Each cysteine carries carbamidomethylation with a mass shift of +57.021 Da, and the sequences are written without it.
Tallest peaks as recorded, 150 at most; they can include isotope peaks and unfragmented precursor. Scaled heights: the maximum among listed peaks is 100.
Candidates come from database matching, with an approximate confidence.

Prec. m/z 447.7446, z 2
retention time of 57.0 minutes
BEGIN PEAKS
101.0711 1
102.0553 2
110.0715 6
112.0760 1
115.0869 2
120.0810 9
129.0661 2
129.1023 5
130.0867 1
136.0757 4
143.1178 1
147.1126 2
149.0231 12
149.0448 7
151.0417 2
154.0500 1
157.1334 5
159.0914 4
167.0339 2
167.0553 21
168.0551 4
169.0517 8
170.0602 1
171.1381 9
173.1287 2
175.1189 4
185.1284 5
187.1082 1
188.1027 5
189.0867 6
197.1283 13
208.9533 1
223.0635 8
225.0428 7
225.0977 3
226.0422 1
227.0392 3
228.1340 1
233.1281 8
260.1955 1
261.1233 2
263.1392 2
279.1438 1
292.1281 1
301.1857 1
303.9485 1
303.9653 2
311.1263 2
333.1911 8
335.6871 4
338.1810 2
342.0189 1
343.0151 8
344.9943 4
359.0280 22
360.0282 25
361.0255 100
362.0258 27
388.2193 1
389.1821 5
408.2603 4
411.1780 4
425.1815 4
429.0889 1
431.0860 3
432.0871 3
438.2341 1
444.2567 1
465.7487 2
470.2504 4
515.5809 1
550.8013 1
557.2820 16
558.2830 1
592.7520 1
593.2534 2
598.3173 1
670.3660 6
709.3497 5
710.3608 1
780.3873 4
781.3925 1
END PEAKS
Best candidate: (pyro)-QIISHWK (0.99)
PTMs: cyclisation to pyroglutamate on the N-terminus; Monoisotopic mass: 893.4759 Da; Observed mass: 893.475 Da; Residues whose order the peaks leave open: Q1-I2
Fragment annotation: 147.1126 y1, 333.1911 y2, 470.2504 y3, 557.2820 y4, 279.1438 y4(2+), 670.3660 y5, 335.6871 y5(2+), 129.1023 y1-H2O, 130.0867 y1-NH3, 197.1283 a2, 101.0711 imm(Q), 110.0715 imm(H), 159.0914 imm(W), 558.2830 y4+i

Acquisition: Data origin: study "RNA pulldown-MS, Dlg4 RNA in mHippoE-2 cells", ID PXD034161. The sample under study is from Mus musculus. The sample: strain: mHippoE-2; material: hippocampal cell line lysate; extract: RNA pulldown, streptavidin-agarose, biotin elution. Proteins were subjected to digestion with trypsin. The measurements were made on Q Exactive HF.